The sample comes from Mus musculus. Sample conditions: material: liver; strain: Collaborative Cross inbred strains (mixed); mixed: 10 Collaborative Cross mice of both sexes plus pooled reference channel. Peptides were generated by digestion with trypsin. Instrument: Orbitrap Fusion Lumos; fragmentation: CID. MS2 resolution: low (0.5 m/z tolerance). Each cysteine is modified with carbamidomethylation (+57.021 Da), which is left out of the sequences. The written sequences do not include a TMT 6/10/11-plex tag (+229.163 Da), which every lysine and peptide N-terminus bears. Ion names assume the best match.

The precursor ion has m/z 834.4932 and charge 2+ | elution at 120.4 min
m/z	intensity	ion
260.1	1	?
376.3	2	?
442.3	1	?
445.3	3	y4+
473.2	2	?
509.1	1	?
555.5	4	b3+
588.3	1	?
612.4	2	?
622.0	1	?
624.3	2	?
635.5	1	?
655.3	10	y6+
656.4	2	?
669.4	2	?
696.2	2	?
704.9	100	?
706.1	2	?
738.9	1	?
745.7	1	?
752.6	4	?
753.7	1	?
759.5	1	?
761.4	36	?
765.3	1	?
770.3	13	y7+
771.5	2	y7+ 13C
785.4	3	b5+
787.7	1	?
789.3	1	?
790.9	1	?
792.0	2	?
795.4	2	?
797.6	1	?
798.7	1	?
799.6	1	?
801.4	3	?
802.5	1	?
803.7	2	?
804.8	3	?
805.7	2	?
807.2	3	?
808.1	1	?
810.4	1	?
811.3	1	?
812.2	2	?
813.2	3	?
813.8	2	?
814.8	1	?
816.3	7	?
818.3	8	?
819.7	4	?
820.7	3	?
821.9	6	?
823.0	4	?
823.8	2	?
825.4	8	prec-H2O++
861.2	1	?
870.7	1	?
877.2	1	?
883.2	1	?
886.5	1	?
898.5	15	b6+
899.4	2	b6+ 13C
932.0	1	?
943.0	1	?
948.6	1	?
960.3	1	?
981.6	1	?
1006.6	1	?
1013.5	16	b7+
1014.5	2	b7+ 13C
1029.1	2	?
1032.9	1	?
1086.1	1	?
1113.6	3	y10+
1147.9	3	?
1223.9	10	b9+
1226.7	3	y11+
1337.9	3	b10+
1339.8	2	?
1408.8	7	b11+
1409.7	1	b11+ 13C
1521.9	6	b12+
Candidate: VIITEIDPINALQ
ID confidence: firm, 99%
Other contenders: n/a
Modified residues: only the fixed ones | Chemical formula: C73[13C]4H131N16[15N]O23 | Calculated mass: 1666.9708 Da | Precursor mass error: +0.6 ppm | Observed mass: 1666.972 Da | Specificity: one end was not made by the enzyme | Residues the ladder does not order: V1-I2, T4-E5, P8-I9